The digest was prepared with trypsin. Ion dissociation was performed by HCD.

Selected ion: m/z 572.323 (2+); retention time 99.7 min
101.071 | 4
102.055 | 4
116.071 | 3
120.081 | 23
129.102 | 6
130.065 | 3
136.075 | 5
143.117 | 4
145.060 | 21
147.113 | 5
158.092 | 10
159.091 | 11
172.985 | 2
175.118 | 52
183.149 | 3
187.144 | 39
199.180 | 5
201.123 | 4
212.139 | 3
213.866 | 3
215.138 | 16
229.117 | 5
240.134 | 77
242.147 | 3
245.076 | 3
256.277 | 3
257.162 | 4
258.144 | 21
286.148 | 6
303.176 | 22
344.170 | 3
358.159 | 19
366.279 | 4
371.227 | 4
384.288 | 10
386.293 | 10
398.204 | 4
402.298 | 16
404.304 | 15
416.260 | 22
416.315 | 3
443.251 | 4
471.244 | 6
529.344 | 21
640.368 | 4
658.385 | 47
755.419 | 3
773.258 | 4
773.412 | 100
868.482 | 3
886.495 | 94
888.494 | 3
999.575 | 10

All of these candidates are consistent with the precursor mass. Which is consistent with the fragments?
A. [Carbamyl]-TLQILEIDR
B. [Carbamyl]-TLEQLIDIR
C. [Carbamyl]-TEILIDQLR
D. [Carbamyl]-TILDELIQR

D, which is [Carbamyl]-TILDELIQR. Matched b and y ions by option: 5 for A, 5 for B, 4 for C and 11 for D.

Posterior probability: 99%
Labelled peaks:
101.071 Q immonium
102.055 E immonium
145.060 b1
158.092 y1-NH3
175.118 y1
201.123 int(LD-CO)
229.117 int(LD)
240.134 b2-H2O
242.147 int(IQ)
245.076 int(DE)
258.144 b2
286.148 y2-NH3
303.176 y2
358.159 int(LDE)
371.227 b3
416.260 y3
471.244 int(ILDE)
529.344 y4
658.385 y5
773.412 y6
868.482 y7-H2O
886.495 y7
999.575 y8